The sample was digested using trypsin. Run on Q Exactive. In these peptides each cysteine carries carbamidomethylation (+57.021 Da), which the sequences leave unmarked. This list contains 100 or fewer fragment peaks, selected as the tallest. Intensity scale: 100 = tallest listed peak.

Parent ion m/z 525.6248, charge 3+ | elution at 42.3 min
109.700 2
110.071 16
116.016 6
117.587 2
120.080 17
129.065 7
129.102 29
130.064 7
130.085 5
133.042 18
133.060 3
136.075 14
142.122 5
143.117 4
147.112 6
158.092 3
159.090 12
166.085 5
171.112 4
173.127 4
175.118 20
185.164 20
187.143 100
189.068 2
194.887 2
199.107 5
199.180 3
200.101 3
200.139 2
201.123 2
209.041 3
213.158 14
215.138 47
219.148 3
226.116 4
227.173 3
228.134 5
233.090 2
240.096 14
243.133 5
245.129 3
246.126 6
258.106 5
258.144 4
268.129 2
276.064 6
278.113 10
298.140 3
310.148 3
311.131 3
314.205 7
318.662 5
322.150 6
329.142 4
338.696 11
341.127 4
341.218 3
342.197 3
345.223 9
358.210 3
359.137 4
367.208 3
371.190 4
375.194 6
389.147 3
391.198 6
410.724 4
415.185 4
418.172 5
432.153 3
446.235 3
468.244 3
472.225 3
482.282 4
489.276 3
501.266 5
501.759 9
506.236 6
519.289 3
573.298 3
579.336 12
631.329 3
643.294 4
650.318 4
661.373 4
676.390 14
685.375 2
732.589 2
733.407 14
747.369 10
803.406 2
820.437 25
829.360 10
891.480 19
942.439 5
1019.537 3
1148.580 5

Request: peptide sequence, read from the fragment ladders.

Given a precursor m/z of 525.6248 and a charge of 3+, the neutral mass equals 1573.853 Da.

Here is the y series, read from the C-terminus and starting from water plus a proton (19.018):
y1 175.118: +156.100 = R
y3 345.223: +170.105 = a gap that may be A + V, or G + L/I (this step gives no order)
y4 482.282: +137.059 = H
y5 579.336: +97.054 = P
y6 676.390: +97.054 = P
y7 733.407: +57.017 = G
y8 820.437: +87.030 = S
y9 891.480: +71.043 = A
y10 1019.537: +128.057 = Q
y11 1148.580: +129.043 = E
From the last y ion up to MH+: 426.28 = a gap that this step does not resolve

b ladder, read from the N-terminal end, beginning with a proton (1.007):
b2 215.138: +214.131 = a gap that may be L/I + T (this step gives no order)
b3 314.205: +99.067 = V

Given the precursor mass, the b ion at 314.205 and the y ion at 1148.580 break bonds that are 113.08 apart: L/I

Reading, N- to C-terminus: <214.131>VLEQASGPPH<170.105>R (unresolved stretches are given as masses). L stands for leucine or isoleucine, which have the same mass.

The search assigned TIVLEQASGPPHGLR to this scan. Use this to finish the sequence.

- TI: calculated 214.132, observed 214.131
- GL: calculated 170.106, observed 170.105
The peptide's calculated mass is 1573.858 Da.

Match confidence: almost certain
Ions assigned: 175.12: y1 | 345.22: y3 | 482.28: y4 | 579.34: y5 | 676.39: y6 | 338.70: y6++ | 733.41: y7 | 367.21: y7++ | 820.44: y8 | 410.72: y8++ | 891.48: y9 | 446.24: y9++ | 1019.54: y10 | 1148.58: y11 | 631.33: y12++ | 215.14: b2 | 314.21: b3 | 158.09: y1-NH3 | 803.41: y8-NH3 | 501.27: y10-H2O++ | 501.76: y10-NH3++ | 187.14: a2 | 143.12: GL-CO internal | 171.11: GL internal | 185.16: IV-CO internal | 200.10: QA internal | 213.16: IV internal | 240.10: EQ-H2O internal | 243.13: LE internal | 258.11: EQ internal | 311.13: EQA-H2O internal | 329.14: EQA internal | 371.19: LEQ internal | 110.07: immonium H